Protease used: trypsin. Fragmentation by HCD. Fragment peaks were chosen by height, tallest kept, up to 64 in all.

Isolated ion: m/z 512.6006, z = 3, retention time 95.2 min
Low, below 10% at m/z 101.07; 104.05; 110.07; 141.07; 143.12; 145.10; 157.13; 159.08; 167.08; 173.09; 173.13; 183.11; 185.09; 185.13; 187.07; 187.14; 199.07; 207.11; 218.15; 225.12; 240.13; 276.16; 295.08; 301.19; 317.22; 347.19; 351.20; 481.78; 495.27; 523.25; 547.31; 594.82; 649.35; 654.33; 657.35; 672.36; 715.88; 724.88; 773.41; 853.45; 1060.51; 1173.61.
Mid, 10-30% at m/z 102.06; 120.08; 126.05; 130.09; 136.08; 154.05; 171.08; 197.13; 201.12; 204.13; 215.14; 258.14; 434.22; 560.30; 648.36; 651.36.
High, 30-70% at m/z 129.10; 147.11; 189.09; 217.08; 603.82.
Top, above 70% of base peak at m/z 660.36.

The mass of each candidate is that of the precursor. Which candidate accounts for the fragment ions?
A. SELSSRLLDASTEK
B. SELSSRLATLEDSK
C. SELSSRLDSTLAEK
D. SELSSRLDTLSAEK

It is D, SELSSRLDTLSAEK. Matched b and y ions stand at 8 for A, 7 for B, 10 for C and 12 for D.

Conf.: confident
Peak identities: 102.06 imm E; 129.10 y1-18; 130.09 y1-17; 141.07 SA-18 internal; 147.11 y1; 159.08 SA internal; 173.13 LS-28 internal; 183.11 LS-18 internal; 187.14 TL-28 internal; 189.09 a2; 197.13 TL-18 internal; 199.07 b2-18; 201.12 LS internal; 215.14 TL internal; 217.08 b2; 258.14 y2-18; 276.16 y2; 347.19 y3; 434.22 y4; 547.31 y5; 560.30 y10^2; 594.82 y11-18^2; 603.82 y11^2; 648.36 y6; 651.36 y12-18^2; 660.36 y12^2; 715.88 y13-18^2; 724.88 y13^2; 773.41 b7